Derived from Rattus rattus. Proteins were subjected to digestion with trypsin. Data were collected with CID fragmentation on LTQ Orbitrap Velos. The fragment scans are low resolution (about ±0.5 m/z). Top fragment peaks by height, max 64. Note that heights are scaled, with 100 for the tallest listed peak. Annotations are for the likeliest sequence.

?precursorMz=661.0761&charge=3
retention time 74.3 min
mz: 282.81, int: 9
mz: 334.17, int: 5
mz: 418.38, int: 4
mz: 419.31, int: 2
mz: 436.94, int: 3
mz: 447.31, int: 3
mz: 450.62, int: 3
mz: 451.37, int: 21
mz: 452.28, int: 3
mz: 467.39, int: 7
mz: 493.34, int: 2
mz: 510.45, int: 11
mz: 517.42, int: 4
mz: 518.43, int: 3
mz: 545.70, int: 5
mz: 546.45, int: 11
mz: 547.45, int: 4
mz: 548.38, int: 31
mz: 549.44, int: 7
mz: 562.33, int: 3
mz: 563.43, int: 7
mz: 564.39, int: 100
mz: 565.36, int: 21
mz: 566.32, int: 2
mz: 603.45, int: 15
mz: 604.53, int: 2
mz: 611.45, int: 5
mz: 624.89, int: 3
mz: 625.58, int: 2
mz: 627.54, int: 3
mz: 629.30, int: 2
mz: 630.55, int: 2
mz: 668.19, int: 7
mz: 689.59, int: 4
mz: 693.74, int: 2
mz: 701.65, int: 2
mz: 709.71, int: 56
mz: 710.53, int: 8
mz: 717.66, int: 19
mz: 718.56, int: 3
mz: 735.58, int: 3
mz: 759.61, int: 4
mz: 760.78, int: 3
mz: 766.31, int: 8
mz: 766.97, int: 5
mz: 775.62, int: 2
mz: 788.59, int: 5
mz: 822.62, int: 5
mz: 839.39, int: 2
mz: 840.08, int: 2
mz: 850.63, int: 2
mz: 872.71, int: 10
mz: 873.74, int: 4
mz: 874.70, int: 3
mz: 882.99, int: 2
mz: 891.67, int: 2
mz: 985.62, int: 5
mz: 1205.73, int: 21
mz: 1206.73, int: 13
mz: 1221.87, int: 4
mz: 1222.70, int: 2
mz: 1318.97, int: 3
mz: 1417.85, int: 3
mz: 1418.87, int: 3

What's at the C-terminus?
Lysine (K)

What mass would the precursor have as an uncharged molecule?
Subtract 1.00728 from the m/z and multiply the result by 3: 1980.206 Da.

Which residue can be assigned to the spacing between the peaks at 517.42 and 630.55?
With a residue mass of 113.08, leucine or isoleucine (L/I) matches the gap of 113.13.

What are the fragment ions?
282.81 -> y_2++; 418.38 -> b_1+; 451.37 -> y_1+; 452.28 -> y_1+ iso1; 510.45 -> b_6++; 517.42 -> b_2+; 564.39 -> y_2+; 565.36 -> y_2+ iso1; 630.55 -> b_3+; 709.71 -> b_10++; 872.71 -> b_5+; 873.74 -> b_5+ iso1; 891.67 -> y_5+; 1205.73 -> b_8+; 1206.73 -> b_8+ iso1; 1318.97 -> b_9+; 1417.85 -> b_10+; 1418.87 -> b_10+ iso1

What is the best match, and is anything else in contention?
1. [iTRAQ8plex]-IVLELFADIVP[Oxidation]K[iTRAQ8plex] [90%]